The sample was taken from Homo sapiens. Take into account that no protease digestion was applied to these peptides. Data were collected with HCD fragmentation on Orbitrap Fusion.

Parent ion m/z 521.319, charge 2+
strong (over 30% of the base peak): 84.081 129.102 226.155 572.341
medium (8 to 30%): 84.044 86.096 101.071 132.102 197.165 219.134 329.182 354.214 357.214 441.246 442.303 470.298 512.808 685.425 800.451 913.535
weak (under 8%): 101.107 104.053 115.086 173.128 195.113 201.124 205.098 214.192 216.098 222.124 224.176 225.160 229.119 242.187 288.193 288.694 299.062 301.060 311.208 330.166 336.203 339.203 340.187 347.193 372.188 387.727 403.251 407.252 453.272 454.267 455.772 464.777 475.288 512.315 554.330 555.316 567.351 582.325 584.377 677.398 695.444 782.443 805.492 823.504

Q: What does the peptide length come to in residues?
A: 9 residues in total.

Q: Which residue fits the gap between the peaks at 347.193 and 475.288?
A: Measured gap 128.095 versus residue mass 128.095: a match to lysine (K).

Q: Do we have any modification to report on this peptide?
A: Modifications to report: none.

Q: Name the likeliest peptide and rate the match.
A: {"KLDIPKQSI": 0.99}

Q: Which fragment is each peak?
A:
* 84.044 = imm Q-NH3
* 84.081 = imm K-NH3
* 86.096 = imm L/I
* 101.071 = imm Q
* 101.107 = a1
* 132.102 = y1
* 201.124 = y2-H2O
* 214.192 = a2
* 216.098 = internal-QS
* 219.134 = y2
* 224.176 = b2-H2O
* 225.160 = b2-NH3
* 226.155 = internal-PK
* 229.119 = internal-LD
* 242.187 = b2
* 329.182 = y3-H2O
* 330.166 = y3-NH3
* 339.203 = b3-H2O
* 340.187 = b3-NH3
* 347.193 = y3
* 354.214 = internal-PKQ
* 357.214 = b3
* 403.251 = b7-H2O 2+
* 441.246 = internal-PKQS
* 442.303 = a4
* 453.272 = b4-NH3
* 454.267 = internal-DIPK
* 455.772 = b8 2+
* 470.298 = b4
* 475.288 = y4
* 512.315 = precursor-H2O 2+
* 512.808 = precursor-NH3 2+
* 554.330 = y5-H2O
* 555.316 = y5-NH3
* 567.351 = b5
* 572.341 = y5
* 685.425 = y6
* 695.444 = b6
* 782.443 = y7-H2O
* 800.451 = y7
* 805.492 = b7-H2O
* 823.504 = b7
* 913.535 = y8